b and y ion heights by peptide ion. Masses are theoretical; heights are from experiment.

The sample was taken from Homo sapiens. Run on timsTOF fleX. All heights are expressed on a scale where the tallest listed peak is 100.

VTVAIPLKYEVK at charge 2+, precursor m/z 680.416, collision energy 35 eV
246.181 51 y2
371.229 52 b4
484.313 37 b5
538.287 43 y4
581.366 48 b6
666.382 38 y5
779.466 23 y6
876.519 100 y7
989.603 61 y8
1060.640 7 y9
1114.651 39 b10
1159.708 38 y10
1213.719 28 b11
1260.756 29 y11

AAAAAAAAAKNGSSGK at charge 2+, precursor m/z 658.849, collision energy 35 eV
214.119 12 b3
285.156 44 b4
356.193 42 b5
427.230 60 b6
498.267 6 b7
640.341 3 b9
890.469 98 y10
961.506 100 y11
1032.543 40 y12
1103.580 5 y13
1113.565 1 b14
1174.617 5 y14

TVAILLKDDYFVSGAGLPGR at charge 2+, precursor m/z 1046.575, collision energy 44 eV
201.123 75 b2
329.193 94 y3
385.245 66 b4
498.329 56 b5
611.413 77 b6
627.357 54 y7
714.389 64 y8
739.508 100 b7
969.562 98 b9
1123.589 50 y11

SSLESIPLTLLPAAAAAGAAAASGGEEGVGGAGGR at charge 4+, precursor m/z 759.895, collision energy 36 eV
288.155 43 b3
289.162 27 y3
417.198 49 b4
417.220 41 y5
474.242 14 y6
501.734 58 y12++
504.230 47 b5
573.310 49 y7
580.768 61 y14++
617.314 41 b6
630.332 59 y8
714.367 25 b7
759.374 27 y9
822.390 44 y21++
827.451 100 b8
888.417 22 y10
928.499 31 b9
941.954 54 y24++
945.438 45 y11
998.496 59 y25++
1002.460 18 y12
1041.583 22 b10
1055.038 22 y26++
1089.492 40 y13
1154.667 33 b11
1160.529 12 y14
1231.566 23 y15
1302.603 56 y16
1373.640 23 y17
1393.794 26 b14
1430.662 37 y18

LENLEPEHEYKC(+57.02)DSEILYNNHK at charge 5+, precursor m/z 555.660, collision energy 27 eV
243.134 31 b2
284.172 45 y2
357.177 17 b3
470.261 24 b4
512.258 38 y4
559.285 37 y9++
599.304 43 b5
675.321 100 y5
691.833 43 b11++
696.814 43 y11++
788.405 52 y6
872.878 34 b14++
901.489 41 y7
906.915 28 y14++
937.399 42 b15++
993.941 37 b16++
1030.532 28 y8

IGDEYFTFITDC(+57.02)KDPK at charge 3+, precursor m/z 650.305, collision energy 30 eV
244.166 57 y2
415.182 44 b4
487.287 30 y4
562.276 24 y9++
578.246 32 b5
612.800 22 y10++
686.334 54 y11++
725.314 40 b6
762.345 34 y6
767.866 47 y12++
832.387 36 y13++
853.374 45 b14++
863.393 45 y7
889.901 41 y14++
918.411 100 y15++
973.430 27 b8
976.477 66 y8
1086.514 36 b9
1123.545 20 y9
1224.593 17 y10

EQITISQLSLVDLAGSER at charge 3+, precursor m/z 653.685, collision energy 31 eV
371.193 79 b3
391.194 50 y3
448.215 31 y4
472.240 39 b4
519.252 39 y5
585.324 84 b5
632.336 60 y6
672.356 47 b6
744.407 33 y14++
747.363 89 y7
800.415 60 b7
846.432 100 y8
913.499 39 b8
959.516 87 y9
1000.531 41 b9
1046.548 40 y10
1159.632 39 y11
1327.710 31 b12

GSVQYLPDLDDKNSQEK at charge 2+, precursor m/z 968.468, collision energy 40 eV
535.251 69 b5
648.335 100 b6
733.384 44 y6
848.411 68 y7
963.438 68 y8
973.499 57 b9
1076.522 71 y9
1088.526 51 b10
1288.602 61 y11
1401.686 37 y12

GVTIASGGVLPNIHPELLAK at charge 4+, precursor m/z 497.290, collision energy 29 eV
331.234 64 y3
517.803 75 y9++
566.330 52 y10++
573.361 51 y5
622.872 97 y11++
670.413 55 y6
772.943 100 y15++
807.472 9 y7
1131.652 41 y10

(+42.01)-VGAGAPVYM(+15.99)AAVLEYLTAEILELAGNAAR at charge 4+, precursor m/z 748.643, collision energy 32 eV
246.156 25 y2
431.236 63 y4
488.258 72 y5
559.295 100 y6
614.338 45 y12++
672.379 23 y7
801.421 70 y8
914.505 37 y9
1027.589 21 y10
1156.632 36 y11
1227.669 22 y12

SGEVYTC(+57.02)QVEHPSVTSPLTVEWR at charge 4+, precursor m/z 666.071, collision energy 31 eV
274.103 64 b3
361.198 40 y2
373.172 54 b4
450.751 73 y7++
490.241 26 y3
536.235 32 b5
589.309 31 y4
637.283 38 b6
690.357 100 y5
787.351 49 b14++
803.441 39 y6
819.418 29 y14++
837.875 46 b15++
881.391 46 b16++
900.494 42 y7
986.459 43 b18++
1012.997 51 y17++
1088.573 8 y9
1153.483 36 b10
1187.642 10 y10

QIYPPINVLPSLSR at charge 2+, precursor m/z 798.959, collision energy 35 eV
242.150 53 b2
405.213 51 b3
462.267 37 y4
502.266 69 b4
559.320 100 y5
672.404 31 y6
712.403 39 b6
771.472 32 y7
826.446 65 b7
885.515 59 y8
925.514 53 b8
1038.598 47 b9
1095.652 98 y10
1192.705 43 y11
1355.768 24 y12

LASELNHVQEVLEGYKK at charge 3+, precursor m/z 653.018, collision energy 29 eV
272.160 51 b3
401.203 53 b4
418.747 44 y7++
561.283 15 b10++
624.335 46 y5
665.362 67 y11++
722.383 42 y12++
737.419 25 y6
760.391 39 b14++
765.389 28 b7
778.925 39 y13++
843.446 47 y14++
864.457 30 b8
886.963 100 y15++
922.481 34 y16++
965.530 25 y8
1093.589 23 y9
1121.559 26 b10
1220.627 23 b11

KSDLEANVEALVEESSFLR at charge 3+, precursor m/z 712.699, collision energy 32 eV
379.688 26 b7++
429.222 28 b8++
444.245 18 b4
493.743 80 b9++
522.303 16 y4
529.262 30 b10++
573.288 41 b5
585.804 56 b11++
609.336 26 y5
635.338 24 b12++
640.330 25 y11++
644.325 16 b6
689.864 8 y12++
699.859 25 b13++
738.378 100 y6
758.368 44 b7
764.380 22 b14++
807.896 3 b15++
857.436 48 b8
867.421 74 y7
966.489 54 y8
986.479 85 b9
1057.516 33 b10
1079.573 18 y9
1150.610 16 y10
1170.600 13 b11
1269.668 14 b12
1279.653 12 y11
1378.721 23 y12
1527.754 14 b14